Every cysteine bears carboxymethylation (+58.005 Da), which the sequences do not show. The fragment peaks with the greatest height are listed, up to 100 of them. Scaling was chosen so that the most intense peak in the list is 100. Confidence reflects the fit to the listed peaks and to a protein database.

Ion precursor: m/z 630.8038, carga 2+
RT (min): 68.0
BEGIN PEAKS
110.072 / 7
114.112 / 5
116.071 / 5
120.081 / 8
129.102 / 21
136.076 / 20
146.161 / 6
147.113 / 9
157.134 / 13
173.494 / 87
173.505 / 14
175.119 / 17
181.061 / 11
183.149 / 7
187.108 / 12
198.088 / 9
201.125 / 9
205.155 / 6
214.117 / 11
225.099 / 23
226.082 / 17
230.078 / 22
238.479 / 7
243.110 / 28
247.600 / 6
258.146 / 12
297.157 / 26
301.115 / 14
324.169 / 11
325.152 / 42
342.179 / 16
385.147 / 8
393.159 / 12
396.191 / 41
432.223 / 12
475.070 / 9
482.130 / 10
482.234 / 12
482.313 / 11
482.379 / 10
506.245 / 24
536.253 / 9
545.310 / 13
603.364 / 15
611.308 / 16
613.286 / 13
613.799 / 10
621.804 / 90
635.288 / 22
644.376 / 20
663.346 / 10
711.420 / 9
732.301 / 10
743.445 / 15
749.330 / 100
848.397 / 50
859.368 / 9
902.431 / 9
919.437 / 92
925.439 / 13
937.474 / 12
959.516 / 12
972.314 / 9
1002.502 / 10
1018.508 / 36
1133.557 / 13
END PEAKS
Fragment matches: {"y1 +R": 175.119, "y3 +CG": 393.159, "y4 +L": 506.245, "y5 +E": 635.288, "y6 +N": 749.330, "y7 +V": 848.397, "y8 +A": 919.437, "y9 +V": 1018.508, "b2 +QN": 243.110, "b3 +V": 342.179, "y6-NH3": 732.301, "b2-H2O": 225.099, "b2-NH3": 226.082, "b3-H2O": 324.169, "b3-NH3": 325.152, "b4-NH3": 396.191, "precursor-H2O^2": 621.804}
Shortlist:
* QNVAVNELCGR (0.99)
Molecular formula: C50H85N17O19S; Explained intensity: 50%; Cleavages seen: 8 of 10

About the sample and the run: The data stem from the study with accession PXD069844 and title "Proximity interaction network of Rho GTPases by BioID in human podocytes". Material from Homo sapiens was analysed. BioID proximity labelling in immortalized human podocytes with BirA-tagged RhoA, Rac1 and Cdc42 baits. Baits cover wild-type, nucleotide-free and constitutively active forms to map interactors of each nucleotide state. Recorded for this sample: material: immortalized podocytes, streptavidin pulldown; treatment: BioID bait Cdc42; genotype: wild type. Digested with trypsin. Measured on Orbitrap Fusion.